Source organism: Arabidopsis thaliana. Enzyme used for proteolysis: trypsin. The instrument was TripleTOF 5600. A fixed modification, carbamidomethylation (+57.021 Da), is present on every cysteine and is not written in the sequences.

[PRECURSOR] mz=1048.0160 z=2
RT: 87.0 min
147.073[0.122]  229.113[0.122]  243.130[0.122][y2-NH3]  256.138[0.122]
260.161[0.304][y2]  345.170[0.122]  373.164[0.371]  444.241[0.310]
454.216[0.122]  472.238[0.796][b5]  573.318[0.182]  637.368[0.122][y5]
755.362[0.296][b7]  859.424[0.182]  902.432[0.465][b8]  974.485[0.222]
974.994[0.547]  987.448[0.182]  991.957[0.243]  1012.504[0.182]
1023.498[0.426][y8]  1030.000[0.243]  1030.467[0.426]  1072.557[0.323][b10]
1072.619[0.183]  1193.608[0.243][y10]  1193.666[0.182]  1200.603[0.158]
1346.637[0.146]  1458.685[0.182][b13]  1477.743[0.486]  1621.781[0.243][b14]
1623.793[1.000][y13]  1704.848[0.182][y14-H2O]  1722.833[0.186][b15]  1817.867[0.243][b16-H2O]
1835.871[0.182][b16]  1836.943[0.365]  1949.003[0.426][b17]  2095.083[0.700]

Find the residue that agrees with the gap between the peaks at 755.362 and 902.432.
The gap amounts to 147.070; the matching residue is phenylalanine (F) at residue mass 147.068.

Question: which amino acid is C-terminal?
Q (glutamine).

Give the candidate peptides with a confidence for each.
  VSGEVPWFGIEQEYTLLQ (confident, 99%)

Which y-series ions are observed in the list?
y2, y5, y8, y10 and y13.

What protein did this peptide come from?
Glutamine synthetase, chloroplastic/mitochondrial (GLN2, Q43127), residues 177 to 194; number of other genes with the same peptide: 2.